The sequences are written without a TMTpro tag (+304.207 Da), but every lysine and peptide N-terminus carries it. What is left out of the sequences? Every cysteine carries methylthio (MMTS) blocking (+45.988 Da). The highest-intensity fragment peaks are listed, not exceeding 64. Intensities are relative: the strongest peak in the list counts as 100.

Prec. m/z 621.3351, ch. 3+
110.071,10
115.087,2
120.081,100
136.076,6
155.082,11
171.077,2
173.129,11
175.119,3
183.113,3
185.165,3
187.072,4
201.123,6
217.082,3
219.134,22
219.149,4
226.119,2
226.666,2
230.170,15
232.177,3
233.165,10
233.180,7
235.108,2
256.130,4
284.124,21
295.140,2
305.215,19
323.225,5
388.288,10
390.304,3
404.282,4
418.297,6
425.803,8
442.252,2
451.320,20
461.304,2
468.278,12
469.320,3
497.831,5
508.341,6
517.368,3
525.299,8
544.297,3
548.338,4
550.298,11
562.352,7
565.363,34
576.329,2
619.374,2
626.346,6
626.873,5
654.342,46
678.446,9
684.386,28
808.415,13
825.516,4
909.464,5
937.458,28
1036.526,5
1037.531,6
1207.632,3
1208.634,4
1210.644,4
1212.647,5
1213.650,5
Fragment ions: 219.134 -> y2+, 418.297 -> b1+, 425.803 -> b2++, 469.320 -> b3++, 497.831 -> b4++, 562.352 -> b5++, 626.873 -> b6++, 684.386 -> b7++, 201.123 -> y2-H2O+, 390.304 -> a1+, 120.081 -> immonium F, 305.215 -> intact tag
Candidate peptides: {"IKSGEEDFESL": "99%"}
Monoisotopic mass: 1860.9966 Da | Explained intensity: 35% | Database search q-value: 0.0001 | Organism: Homo sapiens | Specificity: one end was not made by the enzyme | Order not shown by the fragments: F8-E9, S10-L11

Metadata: The biological source of the sample is Homo sapiens. Experimental condition: strain: LNCaP; material: nuclear lysate. Enzymatic digestion was performed using trypsin. The spectra come from Orbitrap Exploris 480, and fragmentation was by HCD.